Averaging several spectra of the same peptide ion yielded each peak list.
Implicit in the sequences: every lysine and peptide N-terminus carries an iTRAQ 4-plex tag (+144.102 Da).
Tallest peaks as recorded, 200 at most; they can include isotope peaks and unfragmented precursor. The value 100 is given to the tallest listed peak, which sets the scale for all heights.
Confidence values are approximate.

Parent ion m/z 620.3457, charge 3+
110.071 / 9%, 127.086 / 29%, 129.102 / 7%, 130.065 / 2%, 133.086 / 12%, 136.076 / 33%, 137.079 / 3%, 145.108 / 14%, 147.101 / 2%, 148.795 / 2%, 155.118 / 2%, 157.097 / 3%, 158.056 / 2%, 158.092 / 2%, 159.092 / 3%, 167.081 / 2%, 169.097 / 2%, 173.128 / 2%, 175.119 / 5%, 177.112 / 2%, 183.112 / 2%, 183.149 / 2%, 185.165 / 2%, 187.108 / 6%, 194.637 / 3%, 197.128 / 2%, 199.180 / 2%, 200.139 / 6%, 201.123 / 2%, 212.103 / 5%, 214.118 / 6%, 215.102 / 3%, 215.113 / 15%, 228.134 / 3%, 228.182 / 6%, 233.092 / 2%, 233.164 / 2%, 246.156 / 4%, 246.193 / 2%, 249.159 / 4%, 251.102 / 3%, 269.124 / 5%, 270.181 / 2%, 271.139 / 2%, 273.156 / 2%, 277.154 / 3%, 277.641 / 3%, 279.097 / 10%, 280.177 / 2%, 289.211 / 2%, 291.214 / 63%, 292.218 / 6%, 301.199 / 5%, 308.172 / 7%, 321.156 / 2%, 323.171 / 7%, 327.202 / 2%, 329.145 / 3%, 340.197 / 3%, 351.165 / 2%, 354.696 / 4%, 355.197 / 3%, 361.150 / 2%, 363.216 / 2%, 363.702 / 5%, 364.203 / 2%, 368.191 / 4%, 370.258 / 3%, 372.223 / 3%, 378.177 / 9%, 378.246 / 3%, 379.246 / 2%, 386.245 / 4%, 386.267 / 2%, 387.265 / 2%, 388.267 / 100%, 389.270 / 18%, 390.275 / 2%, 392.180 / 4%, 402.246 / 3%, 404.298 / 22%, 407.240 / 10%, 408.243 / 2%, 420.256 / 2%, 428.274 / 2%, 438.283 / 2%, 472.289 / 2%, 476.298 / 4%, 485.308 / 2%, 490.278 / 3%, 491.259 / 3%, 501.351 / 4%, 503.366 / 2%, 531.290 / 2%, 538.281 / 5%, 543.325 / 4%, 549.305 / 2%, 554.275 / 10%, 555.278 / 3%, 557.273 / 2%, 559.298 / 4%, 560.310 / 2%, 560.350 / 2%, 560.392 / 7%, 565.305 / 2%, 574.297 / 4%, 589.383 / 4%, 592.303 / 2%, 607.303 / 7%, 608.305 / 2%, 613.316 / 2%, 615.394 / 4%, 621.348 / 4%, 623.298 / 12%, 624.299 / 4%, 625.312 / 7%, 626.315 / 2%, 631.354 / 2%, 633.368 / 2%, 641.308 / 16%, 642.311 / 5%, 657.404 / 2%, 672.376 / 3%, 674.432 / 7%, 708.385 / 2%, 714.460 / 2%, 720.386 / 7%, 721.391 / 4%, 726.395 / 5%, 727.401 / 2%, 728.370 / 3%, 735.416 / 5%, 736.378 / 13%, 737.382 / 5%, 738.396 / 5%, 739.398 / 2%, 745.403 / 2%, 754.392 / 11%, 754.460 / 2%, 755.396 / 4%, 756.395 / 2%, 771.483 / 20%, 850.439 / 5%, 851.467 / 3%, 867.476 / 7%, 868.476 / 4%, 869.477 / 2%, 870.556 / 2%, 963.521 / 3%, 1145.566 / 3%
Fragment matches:
mz,ion
291.214,y1
388.267,y2
194.637,y2(2+)
501.351,y3
615.394,y4
714.460,y5
308.172,b1
407.240,b2
554.275,b3
641.308,b4
754.392,b5
867.476,b6
1145.566,b8
370.258,y2-H2O
490.278,b3-CH4SO
623.298,b4-H2O
736.378,b5-H2O
280.177,a1
613.316,a4
726.395,a5
173.128,int SI-CO
183.112,int SI-H2O
187.108,int DV-CO
200.139,int NI-CO
201.123,int SI
214.118,int VN
215.102,int DV
228.134,int NI
249.159,int IY-CO
251.102,int YD-CO
277.154,int IY
279.097,int YD
327.202,int VNI
329.145,int DVN
392.180,int IYD
136.076,Imm-Y
145.108,tag ion
137.079,Imm-Y isotope
292.218,y1 isotope
389.270,y2 isotope
390.275,y2 2nd isotope
408.243,b2 isotope
555.278,b3 isotope
624.299,b4-H2O isotope
642.311,b4 isotope
727.401,a5 isotope
737.382,b5-H2O isotope
755.396,b5 isotope
756.395,b5 2nd isotope
868.476,b6 isotope
869.477,b6 2nd isotope
Best match: YVM[+15.9949]SIIYDVNIPK
Reliability: 99%
PTMs: oxidation on M3; Formula: C81[13C]6H139N17[15N]2O23S; Cleavages seen: 11 of 12; Order not fixed by the main ion series: Y7-D8

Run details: The sample originates from Plasmodium falciparum. Frag. method: HCD.